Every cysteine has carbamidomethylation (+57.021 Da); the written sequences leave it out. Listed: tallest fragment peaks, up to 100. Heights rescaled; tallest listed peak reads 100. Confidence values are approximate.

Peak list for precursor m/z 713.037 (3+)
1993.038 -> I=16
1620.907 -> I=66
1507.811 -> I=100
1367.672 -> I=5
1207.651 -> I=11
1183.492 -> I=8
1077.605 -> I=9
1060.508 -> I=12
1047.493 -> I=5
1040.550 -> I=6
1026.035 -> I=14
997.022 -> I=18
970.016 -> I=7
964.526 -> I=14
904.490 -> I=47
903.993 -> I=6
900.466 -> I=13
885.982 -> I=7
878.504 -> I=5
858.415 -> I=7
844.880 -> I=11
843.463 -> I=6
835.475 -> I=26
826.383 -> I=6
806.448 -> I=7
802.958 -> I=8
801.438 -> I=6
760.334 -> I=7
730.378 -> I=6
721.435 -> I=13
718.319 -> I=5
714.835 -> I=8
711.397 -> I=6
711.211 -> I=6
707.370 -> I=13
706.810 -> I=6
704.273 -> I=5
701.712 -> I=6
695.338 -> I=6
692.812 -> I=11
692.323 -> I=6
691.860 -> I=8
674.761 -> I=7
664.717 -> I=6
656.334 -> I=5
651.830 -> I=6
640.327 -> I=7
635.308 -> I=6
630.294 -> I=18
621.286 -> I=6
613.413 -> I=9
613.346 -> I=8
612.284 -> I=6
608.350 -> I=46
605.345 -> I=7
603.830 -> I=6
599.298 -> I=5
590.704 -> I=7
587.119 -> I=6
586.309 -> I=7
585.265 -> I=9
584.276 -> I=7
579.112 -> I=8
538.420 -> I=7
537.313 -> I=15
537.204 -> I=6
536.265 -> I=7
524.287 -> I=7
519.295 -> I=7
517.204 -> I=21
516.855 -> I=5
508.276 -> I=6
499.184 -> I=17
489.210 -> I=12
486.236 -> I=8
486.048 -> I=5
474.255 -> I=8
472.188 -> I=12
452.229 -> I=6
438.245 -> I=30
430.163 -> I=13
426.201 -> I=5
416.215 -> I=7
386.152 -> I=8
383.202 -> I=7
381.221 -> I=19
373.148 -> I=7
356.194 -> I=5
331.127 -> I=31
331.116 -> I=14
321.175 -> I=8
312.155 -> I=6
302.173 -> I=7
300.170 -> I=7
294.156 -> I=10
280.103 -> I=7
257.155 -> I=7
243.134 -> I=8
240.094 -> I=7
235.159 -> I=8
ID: SGGEWISTIEIENIAVGHPK (prob. 0.99)
Modifications: none
Calculated mass: 2136.0851 Da
Share of listed intensity explained: 49%
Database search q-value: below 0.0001
Source protein: 3-methylmercaptopropionyl-CoA ligase (CCNA_00970, A0A0H3C895)
Protein positions: 448-467
Residues the ladder does not order: S1-G2, G3-E4, S7-I9, H18-K20
Annotated peaks:
381.221  y3
438.245  y4
537.313  y5
608.350  y6
721.435  y7
835.475  y8
964.526  y9
1077.605  y10
603.830  y11++
1507.811  y14
1620.907  y15
903.993  y16++
1993.038  y18
997.022  y18++
331.127  b4
517.204  b5
630.294  b6
1060.508  b10
474.255  y9-NH3++
612.284  b6-H2O
489.210  a5
707.370  p-NH3+++
243.134  int. IE
294.156  int. VGH
300.170  int. WI
302.173  int. IST
373.148  int. GEW
486.236  int. GEWI

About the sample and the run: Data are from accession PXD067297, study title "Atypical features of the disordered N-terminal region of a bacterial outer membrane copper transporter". Biological source: Caulobacter vibrioides NA1000. Sample details: strain: NA1000; medium: PYE. Digestion enzyme: trypsin. The experiment used timsTOF Pro as its mass spectrometer.